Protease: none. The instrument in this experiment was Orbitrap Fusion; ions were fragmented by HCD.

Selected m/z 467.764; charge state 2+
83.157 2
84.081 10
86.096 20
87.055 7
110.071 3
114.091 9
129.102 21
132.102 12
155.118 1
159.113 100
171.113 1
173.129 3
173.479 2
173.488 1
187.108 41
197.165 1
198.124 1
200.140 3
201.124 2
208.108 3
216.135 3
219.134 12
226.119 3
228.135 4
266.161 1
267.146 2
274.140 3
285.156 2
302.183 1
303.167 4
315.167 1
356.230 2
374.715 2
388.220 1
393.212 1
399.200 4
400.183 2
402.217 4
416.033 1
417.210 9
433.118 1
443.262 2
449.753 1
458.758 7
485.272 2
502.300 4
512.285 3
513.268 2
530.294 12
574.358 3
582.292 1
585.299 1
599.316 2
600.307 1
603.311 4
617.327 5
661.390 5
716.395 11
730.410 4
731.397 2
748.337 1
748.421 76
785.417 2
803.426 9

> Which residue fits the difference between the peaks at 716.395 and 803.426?
The match is serine (S): gap 87.031, residue mass 87.032.

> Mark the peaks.
132.102 y1 +L | 219.134 y2 +S | 574.358 y5 +KNI | 661.390 y6 +S | 748.421 y7 +S | 374.715 y7++ | 187.108 b2 +SV | 274.140 b3 +S | 603.311 b6 +SKN | 716.395 b7 +I | 803.426 b8 +S | 402.217 b8++ | 114.091 y1-H2O | 201.124 y2-H2O | 730.410 y7-H2O | 731.397 y7-NH3 | 585.299 b6-H2O | 785.417 b8-H2O | 393.212 b8-H2O++ | 159.113 a2 | 458.758 precursor-H2O++ | 198.124 int SK-H2O | 200.140 int NI-CO | 216.135 int SK | 228.135 int NI | 285.156 int SSK-H2O | 303.167 int SSK | 315.167 int NIS | 356.230 int KNI | 417.210 int SSKN | 443.262 int SKNI | 84.081 imm. K-NH3 | 86.096 imm. L/I | 87.055 imm. N

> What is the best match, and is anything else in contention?
SVSSKNISL (very strong)

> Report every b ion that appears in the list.
b2, b3, b6, b7 and b8.

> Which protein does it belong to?
Proline-, glutamic acid- and leucine-rich protein 1 (PELP1, Q8IZL8), residues 350 to 358.

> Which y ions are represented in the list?
y1, y2, y5, y6 and y7.